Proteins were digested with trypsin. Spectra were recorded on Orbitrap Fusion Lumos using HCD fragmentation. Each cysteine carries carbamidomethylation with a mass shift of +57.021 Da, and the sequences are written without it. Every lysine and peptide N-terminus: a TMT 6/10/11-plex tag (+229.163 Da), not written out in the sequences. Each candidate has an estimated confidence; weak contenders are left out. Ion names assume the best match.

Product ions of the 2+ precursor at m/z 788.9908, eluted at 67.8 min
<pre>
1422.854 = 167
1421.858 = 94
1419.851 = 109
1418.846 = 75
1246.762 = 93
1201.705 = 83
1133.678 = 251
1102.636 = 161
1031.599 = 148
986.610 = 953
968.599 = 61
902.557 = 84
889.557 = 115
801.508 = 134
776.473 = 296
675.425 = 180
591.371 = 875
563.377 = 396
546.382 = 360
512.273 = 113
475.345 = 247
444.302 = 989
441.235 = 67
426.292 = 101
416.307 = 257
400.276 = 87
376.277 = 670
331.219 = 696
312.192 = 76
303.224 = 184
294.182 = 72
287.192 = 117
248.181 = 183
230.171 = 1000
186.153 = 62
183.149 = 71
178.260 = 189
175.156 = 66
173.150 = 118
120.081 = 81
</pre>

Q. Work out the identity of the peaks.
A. 376.277 is y1 | 475.345 is y2 | 546.382 is y3 | 675.425 is y4 | 776.473 is y5 | 889.557 is y6 | 986.610 is y7 | 1133.678 is y8 | 1246.762 is y9 | 331.219 is b1 | 444.302 is b2 | 591.371 is b3 | 801.508 is b5 | 902.557 is b6 | 1031.599 is b7 | 1102.636 is b8 | 1201.705 is b9 | 968.599 is y7-18 | 426.292 is b2-18 | 303.224 is a1 | 416.307 is a2 | 563.377 is a3 | 294.182 is int. PLT-18 | 312.192 is int. PLT | 441.235 is int. PLTE | 512.273 is int. PLTEA | 120.081 is immonium F | 230.171 is cleaved tag

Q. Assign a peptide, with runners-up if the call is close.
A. TLFPLTEAVK
Match confidence: 0.99

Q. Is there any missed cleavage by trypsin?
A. No missed sites.